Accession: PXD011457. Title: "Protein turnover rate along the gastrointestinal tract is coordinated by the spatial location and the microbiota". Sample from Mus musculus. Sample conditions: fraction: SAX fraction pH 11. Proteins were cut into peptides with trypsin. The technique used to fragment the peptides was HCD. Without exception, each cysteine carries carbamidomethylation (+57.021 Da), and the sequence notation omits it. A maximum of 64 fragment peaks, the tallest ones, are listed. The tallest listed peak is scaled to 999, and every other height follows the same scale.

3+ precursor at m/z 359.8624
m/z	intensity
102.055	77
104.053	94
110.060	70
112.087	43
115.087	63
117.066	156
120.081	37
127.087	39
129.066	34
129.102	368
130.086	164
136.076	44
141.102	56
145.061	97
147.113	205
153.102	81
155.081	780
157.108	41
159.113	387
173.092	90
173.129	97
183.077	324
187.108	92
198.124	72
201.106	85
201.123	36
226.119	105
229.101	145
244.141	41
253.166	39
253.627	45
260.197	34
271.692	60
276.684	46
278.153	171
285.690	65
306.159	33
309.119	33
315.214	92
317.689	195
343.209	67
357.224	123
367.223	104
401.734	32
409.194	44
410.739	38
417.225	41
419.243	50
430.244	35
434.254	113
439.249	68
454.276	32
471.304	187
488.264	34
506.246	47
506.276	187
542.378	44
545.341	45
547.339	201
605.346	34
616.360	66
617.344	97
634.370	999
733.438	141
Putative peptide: EAGSVSLRMK [very high]
Mods: none; Chemical formula: C44H80N14O15S; Calculated monoisotopic mass: 1076.5648 Da; Mass error: +0.5 ppm; Intensity explained: 62%; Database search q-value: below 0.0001; Source protein: Spectrin alpha chain, non-erythrocytic 1 (Sptan1, P16546); Protein positions: 1058-1067; Neutral mass: 1076.565 Da; Order not shown by the fragments: E1-A2
Interpreted peaks:
| m/z | ion |
|---|---|
| 102.055 | a1 |
| 104.053 | immonium M |
| 112.087 | immonium R-NH3 |
| 117.066 | internal-GS-CO |
| 129.066 | internal-AG |
| 129.102 | y1-H2O |
| 130.086 | y1-NH3 |
| 145.061 | internal-GS |
| 147.113 | y1 |
| 159.113 | internal-SV-CO |
| 173.092 | a2 |
| 173.129 | internal-SL-CO |
| 183.077 | b2-H2O |
| 187.108 | internal-SV |
| 201.123 | internal-SL |
| 278.153 | y2 |
| 317.689 | y5++ |
| 357.224 | internal-SLR |
| 367.223 | y6++ |
| 401.734 | y7-H2O++ |
| 410.739 | y7++ |
| 417.225 | y3-NH3 |
| 430.244 | y8-H2O++ |
| 434.254 | y3 |
| 439.249 | y8++ |
| 488.264 | internal-SLRM |
| 547.339 | y4 |
| 616.360 | y5-H2O |
| 617.344 | y5-NH3 |
| 634.370 | y5 |
| 733.438 | y6 |